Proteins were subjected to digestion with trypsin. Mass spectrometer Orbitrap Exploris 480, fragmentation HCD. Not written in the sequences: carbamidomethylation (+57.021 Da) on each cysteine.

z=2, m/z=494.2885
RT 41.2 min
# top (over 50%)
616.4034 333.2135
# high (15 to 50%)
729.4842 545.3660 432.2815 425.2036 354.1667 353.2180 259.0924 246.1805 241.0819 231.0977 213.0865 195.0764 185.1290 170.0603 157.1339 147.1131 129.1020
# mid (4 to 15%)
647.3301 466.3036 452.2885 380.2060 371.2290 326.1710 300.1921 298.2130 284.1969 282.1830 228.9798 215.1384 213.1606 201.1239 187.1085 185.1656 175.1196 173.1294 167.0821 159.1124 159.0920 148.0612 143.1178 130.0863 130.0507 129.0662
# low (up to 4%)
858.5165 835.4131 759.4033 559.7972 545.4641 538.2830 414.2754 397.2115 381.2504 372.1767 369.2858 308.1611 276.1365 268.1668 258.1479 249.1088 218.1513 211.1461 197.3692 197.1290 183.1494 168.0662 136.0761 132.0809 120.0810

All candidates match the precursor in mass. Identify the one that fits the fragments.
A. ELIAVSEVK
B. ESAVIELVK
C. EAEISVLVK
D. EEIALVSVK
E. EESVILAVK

Answer: D, EEIALVSVK.

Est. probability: 0.99
Peak assignments: 147.1131 y1 +K | 246.1805 y2 +V | 333.2135 y3 +S | 432.2815 y4 +V | 545.3660 y5 +L | 616.4034 y6 +A | 729.4842 y7 +I | 259.0924 b2 +EE | 372.1767 b3 +I | 129.1020 y1-18 | 130.0863 y1-17 | 414.2754 y4-18 | 300.1921 y6-17^2 | 241.0819 b2-18 | 354.1667 b3-18 | 425.2036 b4-18 | 538.2830 b5-18 | 231.0977 a2 | 157.1339 int IA-28 | 159.1124 int VS-28 | 185.1290 int IA | 185.1656 int LV-28 | 187.1085 int VS | 213.1606 int LV | 284.1969 int ALV | 298.2130 int IAL | 371.2290 int ALVS